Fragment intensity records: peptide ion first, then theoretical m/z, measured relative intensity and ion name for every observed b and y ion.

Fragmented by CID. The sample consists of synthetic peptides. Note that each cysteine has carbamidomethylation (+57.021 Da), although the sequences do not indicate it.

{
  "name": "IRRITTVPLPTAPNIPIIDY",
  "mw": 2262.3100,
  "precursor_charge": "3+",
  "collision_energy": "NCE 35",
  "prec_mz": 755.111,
  "peaks": {"297.108": [80, "y2"], "410.192": [70, "y3"], "420.774": [100, "b7++"], "525.843": [270, "b9++"], "539.378": [10, "b4"], "574.369": [20, "b10++"], "620.329": [490, "y5"], "624.893": [40, "b11++"], "660.411": [410, "b12++"], "708.938": [20, "b13++"], "733.413": [50, "y6"], "765.959": [40, "b14++"], "822.501": [999, "b15++"], "871.028": [10, "b16++"], "927.570": [470, "b17++"], "944.509": [220, "y8"], "984.112": [869, "b18++"], "997.570": [10, "y18++"], "1015.546": [20, "y9"], "1041.625": [509, "b19++"], "1213.646": [70, "y11"], "1423.783": [30, "y13"]}
}

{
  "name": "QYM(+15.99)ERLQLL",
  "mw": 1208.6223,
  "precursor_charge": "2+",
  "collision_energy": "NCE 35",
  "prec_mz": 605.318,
  "peaks": {"245.186": [227, "y2"], "292.129": [31, "b2"], "373.245": [51, "y3"], "419.200": [82, "b6++"], "439.165": [21, "b3"], "459.758": [31, "y7++"], "483.229": [309, "b7++"], "486.329": [31, "y4"], "539.771": [999, "b8++"], "541.289": [31, "y8++"], "568.207": [21, "b4"], "642.430": [82, "y5"], "724.308": [41, "b5"], "771.472": [62, "y6"], "837.392": [113, "b6"], "918.508": [103, "y7"], "965.451": [216, "b7"]}
}

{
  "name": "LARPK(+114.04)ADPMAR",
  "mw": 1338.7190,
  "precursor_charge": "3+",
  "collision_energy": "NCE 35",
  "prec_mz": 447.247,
  "peaks": {"171.118": [20, "b3++"], "175.119": [30, "y1"], "185.128": [70, "b2"], "237.628": [340, "y4++"], "246.156": [50, "y2"], "295.142": [50, "y5++"], "330.660": [20, "y6++"], "340.714": [100, "b5++"], "341.230": [230, "b3"], "376.232": [290, "b6++"], "377.197": [150, "y3"], "433.746": [999, "b7++"], "438.282": [150, "b4"], "474.249": [809, "y4"], "482.272": [10, "b8++"], "500.256": [140, "y8++"], "547.792": [60, "b9++"], "578.306": [300, "y9++"], "583.311": [30, "b10++"], "589.276": [120, "y5"], "613.825": [450, "y10++"], "660.313": [60, "y6"], "680.420": [10, "b5"], "751.457": [30, "b6"], "866.484": [110, "b7"]}
}

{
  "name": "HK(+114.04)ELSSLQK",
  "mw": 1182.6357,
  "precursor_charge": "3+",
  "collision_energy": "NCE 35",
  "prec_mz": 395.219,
  "peaks": {"147.113": [120, "y1"], "190.606": [50, "b2++"], "194.631": [20, "y3++"], "238.147": [100, "y4++"], "255.127": [150, "b3++"], "275.171": [110, "y2"], "281.663": [200, "y5++"], "311.669": [799, "b4++"], "338.205": [160, "y6++"], "355.185": [490, "b5++"], "380.204": [270, "b2"], "388.255": [250, "y3"], "455.243": [80, "b7++"], "475.287": [949, "y4"], "509.247": [200, "b3"], "519.272": [230, "b8++"], "523.796": [40, "y8++"], "562.320": [999, "y5"], "622.331": [190, "b4"], "675.404": [80, "y6"], "709.363": [40, "b5"], "796.395": [20, "b6"], "804.446": [30, "y7"], "909.479": [10, "b7"]}
}

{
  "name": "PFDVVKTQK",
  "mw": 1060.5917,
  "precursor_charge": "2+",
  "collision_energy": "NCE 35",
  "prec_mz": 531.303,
  "peaks": {"245.128": [250, "b2"], "275.171": [20, "y2"], "351.729": [20, "y6++"], "360.155": [609, "b3"], "376.219": [280, "y3"], "409.243": [100, "y7++"], "458.250": [40, "b8++"], "459.224": [370, "b4"], "482.777": [360, "y8++"], "504.314": [320, "y4"], "558.292": [200, "b5"], "603.382": [519, "y5"], "686.387": [90, "b6"], "702.451": [330, "y6"], "787.435": [40, "b7"], "817.478": [999, "y7"], "915.493": [120, "b8"], "964.546": [210, "y8"]}
}

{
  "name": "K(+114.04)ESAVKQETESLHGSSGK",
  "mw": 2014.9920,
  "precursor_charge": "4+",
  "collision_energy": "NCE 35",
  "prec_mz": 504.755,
  "peaks": {"258.136": [50, "y8+++"], "286.643": [250, "y6++"], "291.166": [20, "y3"], "315.166": [60, "b5++"], "334.833": [20, "y10+++"], "343.185": [30, "y7++"], "372.188": [80, "b2"], "378.198": [50, "y4"], "379.214": [30, "b6++"], "386.701": [190, "y8++"], "415.542": [20, "b10+++"], "420.534": [190, "y12+++"], "435.220": [370, "y5"], "443.243": [50, "b7++"], "444.553": [20, "b11+++"], "451.222": [80, "y9++"], "459.220": [20, "b3"], "463.232": [210, "y13+++"], "482.247": [140, "b12+++"], "496.255": [509, "y14+++"], "519.934": [60, "y15+++"], "527.934": [160, "b13+++"], "530.257": [30, "b4"], "546.941": [10, "b14+++"], "548.944": [999, "y16+++"], "558.288": [60, "b9++"], "566.267": [240, "y11++"], "572.279": [240, "y6"], "575.952": [30, "b15+++"], "591.959": [210, "y17+++"], "604.962": [40, "b16+++"], "622.810": [210, "b10++"], "623.969": [120, "b17+++"], "629.325": [679, "b5"], "630.297": [519, "y12++"], "666.326": [80, "b11++"], "685.363": [50, "y7"], "694.344": [100, "y13++"], "722.868": [60, "b12++"], "743.878": [20, "y14++"], "757.420": [100, "b6"], "772.395": [70, "y8"], "822.913": [40, "y16++"], "887.434": [40, "y17++"], "901.437": [10, "y9"], "1002.485": [20, "y10"]}
}

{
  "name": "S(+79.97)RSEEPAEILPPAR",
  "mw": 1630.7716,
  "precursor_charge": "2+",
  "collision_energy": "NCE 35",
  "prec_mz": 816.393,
  "peaks": {"324.107": [60, "b2"], "343.209": [30, "y3"], "411.139": [10, "b3"], "440.262": [989, "y4"], "540.181": [110, "b4"], "553.346": [170, "y5"], "596.766": [20, "b10++"], "611.327": [20, "y11++"], "645.292": [10, "b11++"], "666.430": [260, "y6"], "669.224": [250, "b5"], "693.819": [80, "b12++"], "729.337": [10, "b13++"], "732.894": [999, "y13++"], "766.277": [290, "b6"], "795.472": [120, "y7"], "837.314": [10, "b7"], "866.509": [20, "y8"], "963.562": [709, "y9"], "966.356": [40, "b8"], "1079.441": [110, "b9"], "1092.605": [350, "y10"], "1192.525": [629, "b10"], "1221.647": [20, "y11"], "1289.577": [20, "b11"], "1308.679": [160, "y12"], "1457.667": [20, "b13"]}
}

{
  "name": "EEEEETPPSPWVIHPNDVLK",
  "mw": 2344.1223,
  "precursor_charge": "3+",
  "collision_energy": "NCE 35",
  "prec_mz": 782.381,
  "peaks": {"259.092": [20, "b2"], "388.135": [20, "b3"], "517.178": [10, "b4"], "517.803": [20, "y9++"], "646.220": [30, "b5"], "659.369": [40, "y11++"], "685.388": [20, "y6"], "702.885": [10, "y12++"], "747.268": [130, "b6"], "751.412": [70, "y13++"], "799.938": [999, "y14++"], "850.462": [270, "y15++"], "914.983": [90, "y16++"], "979.505": [50, "y17++"], "1044.026": [50, "y18++"]}
}

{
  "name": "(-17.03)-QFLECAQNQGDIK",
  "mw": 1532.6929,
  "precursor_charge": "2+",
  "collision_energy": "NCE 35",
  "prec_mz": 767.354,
  "peaks": {"260.197": [200, "y2"], "372.192": [200, "b3"], "375.224": [120, "y3"], "401.706": [30, "y7++"], "432.245": [410, "y4"], "437.225": [20, "y8++"], "501.234": [380, "b4"], "517.240": [170, "y9++"], "560.304": [280, "y5"], "581.761": [659, "y10++"], "638.304": [370, "y11++"], "661.265": [430, "b5"], "674.347": [999, "y6"], "711.838": [100, "y12++"], "732.302": [390, "b6"], "802.405": [509, "y7"], "860.361": [290, "b7"], "873.442": [480, "y8"], "974.404": [220, "b8"], "1033.473": [869, "y9"], "1102.462": [460, "b9"], "1159.484": [170, "b10"], "1162.516": [60, "y10"], "1274.511": [270, "b11"], "1275.600": [200, "y11"], "1387.595": [589, "b12"]}
}